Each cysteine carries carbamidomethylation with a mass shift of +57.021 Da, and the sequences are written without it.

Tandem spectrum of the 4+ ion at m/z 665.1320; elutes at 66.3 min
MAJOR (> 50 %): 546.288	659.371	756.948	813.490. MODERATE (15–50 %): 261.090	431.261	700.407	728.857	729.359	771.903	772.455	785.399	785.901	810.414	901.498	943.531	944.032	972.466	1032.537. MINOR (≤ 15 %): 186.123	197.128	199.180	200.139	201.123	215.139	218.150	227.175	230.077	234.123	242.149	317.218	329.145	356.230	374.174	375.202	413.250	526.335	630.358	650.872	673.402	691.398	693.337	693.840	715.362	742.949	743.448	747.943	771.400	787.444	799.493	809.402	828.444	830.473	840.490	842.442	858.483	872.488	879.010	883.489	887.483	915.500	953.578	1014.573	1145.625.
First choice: GGKIGLFGGAGVGKTVLIMELIN[Deamidated]NVAK
Reliability: fairly high
Other possibilities: GGKIGLFGGAGVGKTVLIMELINN[Deamidated]VAK - very low
The fragments leave the site open.
Mods: deamidation on N23 | Explained intensity: 71% | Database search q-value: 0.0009 | Precursor neutral mass: 2656.499 Da
Matched peaks for the leading candidate: 659.371: y6, 546.288: y5, 756.948: b17++, 813.490: b18++, 901.498: y8, 772.455: y7, 1032.537: y9, 700.407: b16++, 944.032: b20++ isotope, 431.261: y4, 943.531: b20++, 261.090: int ME, 526.335: b6, 879.010: b19++, 1014.573: b12, 218.150: y2, 199.180: int LI-CO, 673.402: b7, 329.145: int N[Deamidated]NV, 356.230: b4, 883.489: y8-H2O, 858.483: b10, 230.077: int N[Deamidated]N, 787.444: b9, 650.872: b15++, 186.123: int GK, 374.174: int IME, 915.500: b11, 375.202: int GLFG, 317.218: y3, 691.398: b16-H2O++, 747.943: b17-H2O++, 201.123: y2-NH3, 227.175: int LI, 200.139: y2-H2O, 1145.625: y10, 413.250: b5

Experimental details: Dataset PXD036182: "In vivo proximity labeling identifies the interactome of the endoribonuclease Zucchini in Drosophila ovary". The specimen is from Drosophila melanogaster. The sample: material: ovary; genotype: transgenic Zucchini-TurboID; treatment: bait: Zucchini-TurboID; extract: streptavidin-enriched biotinylated peptides. Protease for the digest: trypsin. Tandem mass spectra were obtained on Orbitrap Eclipse by means of HCD fragmentation.